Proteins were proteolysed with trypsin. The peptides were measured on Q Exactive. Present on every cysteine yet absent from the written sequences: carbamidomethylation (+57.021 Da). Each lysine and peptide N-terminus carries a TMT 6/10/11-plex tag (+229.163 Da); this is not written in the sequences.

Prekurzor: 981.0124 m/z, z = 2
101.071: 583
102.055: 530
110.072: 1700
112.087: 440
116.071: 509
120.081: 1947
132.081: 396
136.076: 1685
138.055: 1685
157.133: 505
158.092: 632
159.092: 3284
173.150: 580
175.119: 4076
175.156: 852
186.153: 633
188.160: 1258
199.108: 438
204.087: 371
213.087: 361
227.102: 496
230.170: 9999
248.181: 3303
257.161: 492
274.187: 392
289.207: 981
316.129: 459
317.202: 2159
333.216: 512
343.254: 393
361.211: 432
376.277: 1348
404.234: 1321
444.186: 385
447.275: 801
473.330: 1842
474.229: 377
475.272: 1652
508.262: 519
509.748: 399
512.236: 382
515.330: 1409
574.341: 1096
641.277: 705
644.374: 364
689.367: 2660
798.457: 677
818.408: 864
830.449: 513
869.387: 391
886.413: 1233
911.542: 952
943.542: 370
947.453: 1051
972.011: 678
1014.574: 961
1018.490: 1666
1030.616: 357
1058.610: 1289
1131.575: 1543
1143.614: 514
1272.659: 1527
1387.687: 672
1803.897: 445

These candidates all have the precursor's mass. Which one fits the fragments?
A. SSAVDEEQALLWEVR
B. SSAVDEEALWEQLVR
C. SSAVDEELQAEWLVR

Candidate B.

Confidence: 99%
Interpreted peaks: cleaved tag at 230.170, y1 at 175.119, Imm-W at 159.092, b5 at 689.367, b1 at 317.202, b8 at 1018.490, b3 at 475.272, b9 at 1131.575, y10 at 1272.659, y4 at 515.330, b2 at 404.234, b4 at 574.341, b7 at 947.453, a1 at 289.207, y8 at 1014.574, b6 at 818.408, a3 at 447.275, precursor-H2O++ at 972.011, y11 at 1387.687, y1-NH3 at 158.092, Imm-Q at 101.071, Imm-E at 102.055, y9 at 1143.614, y6 at 830.449, y2-NH3 at 257.161, internal WE at 316.129, Imm-R-NH3 at 112.087, y2 at 274.187, internal WEQ at 444.186, y7 at 943.542, y5 at 644.374